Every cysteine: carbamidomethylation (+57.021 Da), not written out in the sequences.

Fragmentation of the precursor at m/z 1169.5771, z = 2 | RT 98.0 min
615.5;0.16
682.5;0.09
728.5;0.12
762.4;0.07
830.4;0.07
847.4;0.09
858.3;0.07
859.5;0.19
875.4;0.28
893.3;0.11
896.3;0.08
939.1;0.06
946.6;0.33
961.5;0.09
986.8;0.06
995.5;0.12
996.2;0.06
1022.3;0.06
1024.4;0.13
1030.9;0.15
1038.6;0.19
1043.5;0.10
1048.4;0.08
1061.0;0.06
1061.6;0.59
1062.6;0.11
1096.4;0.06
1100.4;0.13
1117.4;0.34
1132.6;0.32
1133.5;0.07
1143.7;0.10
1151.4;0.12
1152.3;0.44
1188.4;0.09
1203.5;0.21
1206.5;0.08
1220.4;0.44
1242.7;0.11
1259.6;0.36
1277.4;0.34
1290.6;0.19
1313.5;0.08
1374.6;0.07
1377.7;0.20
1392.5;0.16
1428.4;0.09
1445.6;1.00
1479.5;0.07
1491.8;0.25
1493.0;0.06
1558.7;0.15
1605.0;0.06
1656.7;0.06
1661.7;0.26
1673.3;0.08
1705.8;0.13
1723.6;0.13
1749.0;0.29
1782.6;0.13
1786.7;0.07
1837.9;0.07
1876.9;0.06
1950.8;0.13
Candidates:
1. NYALQSGLNSSAAN(+0.98)SMLNLVNR - 0.99
Elemental formula: C97H160N30O35S; Calculated mass: 2337.1383 Da; Mass error: +0.6 ppm; Cleavages seen: 17 of 21; Taxon: Trichonephila clavipes; Observed mass: 2337.140 Da
What each peak is: 1061.6 -> y(9), 1259.6 -> b(13)-H2O, 1277.4 -> b(13), 946.6 -> y(8), 1132.6 -> y(10), 1749.0 -> y(17), 875.4 -> y(17) 2+, 1661.7 -> y(16), 1491.8 -> y(14), 1203.5 -> y(11), 1377.7 -> y(13), 859.5 -> y(7), 1290.6 -> y(12), 615.5 -> y(5), 1392.5 -> b(14), 1950.8 -> b(19), 1723.6 -> b(17), 1705.8 -> b(17)-H2O, 728.5 -> y(6), 995.5 -> y(19) 2+, 1062.6 -> y(9) iso1, 1043.5 -> y(9)-H2O, 961.5 -> b(9), 847.4 -> b(8), 1048.4 -> b(10), 1206.5 -> b(12), 830.4 -> b(8)-NH3, 1479.5 -> b(15), 1374.6 -> b(14)-H2O, 1133.5 -> y(10) iso1, 1837.9 -> b(18), 1022.3 -> y(20)-H2O 2+, 1876.9 -> y(18), 939.1 -> y(18) 2+, 1605.0 -> y(15), 986.8 -> y(19)-H2O 2+

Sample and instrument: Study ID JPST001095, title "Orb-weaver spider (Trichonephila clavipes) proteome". The biological source of the sample is Trichonephila clavipes. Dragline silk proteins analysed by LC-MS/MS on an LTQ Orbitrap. Enzymatic digestion was performed using trypsin. The experiment used LTQ Orbitrap as its mass spectrometer. Low-resolution MS/MS; allow 0.5 m/z on fragment masses.